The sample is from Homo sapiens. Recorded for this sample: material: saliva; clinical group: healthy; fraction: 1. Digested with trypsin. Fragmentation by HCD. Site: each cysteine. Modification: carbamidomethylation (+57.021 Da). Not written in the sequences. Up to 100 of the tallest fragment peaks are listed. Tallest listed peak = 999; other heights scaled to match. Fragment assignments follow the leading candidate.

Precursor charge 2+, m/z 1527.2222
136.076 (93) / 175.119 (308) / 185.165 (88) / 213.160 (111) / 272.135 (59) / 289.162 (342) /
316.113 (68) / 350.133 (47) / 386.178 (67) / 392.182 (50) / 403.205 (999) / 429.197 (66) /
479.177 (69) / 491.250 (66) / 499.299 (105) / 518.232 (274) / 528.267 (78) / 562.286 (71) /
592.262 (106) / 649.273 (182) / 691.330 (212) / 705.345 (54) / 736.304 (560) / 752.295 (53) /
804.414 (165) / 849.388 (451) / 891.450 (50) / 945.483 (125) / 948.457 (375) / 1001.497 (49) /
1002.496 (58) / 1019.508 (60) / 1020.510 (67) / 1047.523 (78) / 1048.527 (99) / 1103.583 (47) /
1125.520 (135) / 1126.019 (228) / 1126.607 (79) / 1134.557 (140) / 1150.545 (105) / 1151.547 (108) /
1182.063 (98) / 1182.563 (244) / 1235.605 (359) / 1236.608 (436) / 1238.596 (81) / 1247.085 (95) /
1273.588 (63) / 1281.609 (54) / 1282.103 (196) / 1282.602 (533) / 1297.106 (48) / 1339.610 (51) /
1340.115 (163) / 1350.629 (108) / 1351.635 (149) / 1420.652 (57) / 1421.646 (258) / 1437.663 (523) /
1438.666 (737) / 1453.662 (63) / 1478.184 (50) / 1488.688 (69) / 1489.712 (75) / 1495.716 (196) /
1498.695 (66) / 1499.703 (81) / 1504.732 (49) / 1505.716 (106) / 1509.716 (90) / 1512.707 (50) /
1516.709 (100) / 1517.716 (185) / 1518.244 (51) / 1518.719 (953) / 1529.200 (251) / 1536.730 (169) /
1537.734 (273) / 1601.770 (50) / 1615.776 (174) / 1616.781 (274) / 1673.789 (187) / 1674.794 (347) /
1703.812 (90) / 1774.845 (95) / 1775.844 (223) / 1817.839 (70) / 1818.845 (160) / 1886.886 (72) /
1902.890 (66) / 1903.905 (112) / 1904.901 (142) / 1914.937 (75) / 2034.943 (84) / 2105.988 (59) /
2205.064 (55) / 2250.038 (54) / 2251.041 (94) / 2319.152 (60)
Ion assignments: {"403.205": "y3", "1518.719": "y14-18", "1438.666": "y13 iso1", "736.304": "y6", "1282.602": "y23^2 iso2", "1437.663": "y13", "849.388": "y7", "1236.608": "y11 iso1", "948.457": "y8", "1235.605": "y11", "1674.794": "y15 iso1", "289.162": "y2", "175.119": "y1", "518.232": "y4", "1616.781": "b14 iso1", "1537.734": "y14 iso1", "1775.844": "y16 iso1", "691.330": "b6", "1282.103": "y23^2 iso1", "1673.789": "y15", "1517.716": "parent-18^2", "649.273": "y5", "1615.776": "b14", "1536.730": "y14", "804.414": "b7", "1818.845": "b16 iso1", "1351.635": "y12 iso1", "1904.901": "y17 iso2", "1134.557": "y10", "1903.905": "y17 iso1", "213.160": "b2", "1151.547": "b10 iso1", "1350.629": "y12", "1150.545": "b10", "1516.709": "b13", "1048.527": "y9 iso1", "1774.845": "y16", "136.076": "imm Y", "185.165": "a2", "1499.703": "b13-18 iso1", "1047.523": "y9", "562.286": "b5", "1817.839": "b16", "479.177": "internal-YDAE", "316.113": "internal-DAE", "386.178": "y3-17", "1020.510": "b9 iso1", "1902.890": "y17", "491.250": "b4", "1498.695": "b13-18", "429.197": "internal-DAEL", "1019.508": "b9", "272.135": "y2-17", "1002.496": "b9-18 iso1", "1420.652": "y25^2", "1281.609": "y23^2", "891.450": "b8", "392.182": "internal-LYD", "1001.497": "b9-18", "350.133": "internal-YDA"}
Match: VLYDAELSQMQTHVSDTSVVLSMDNNR picked at isotope +1 (confidence 85%); or VLYDAELSQMQ[Deamidated]THVSDTSVVLSMDNNR (confidence 5%)
Modified residues: none; Bond coverage: 24 of 26; Residues whose order the peaks leave open: V1-L2, Y3-D4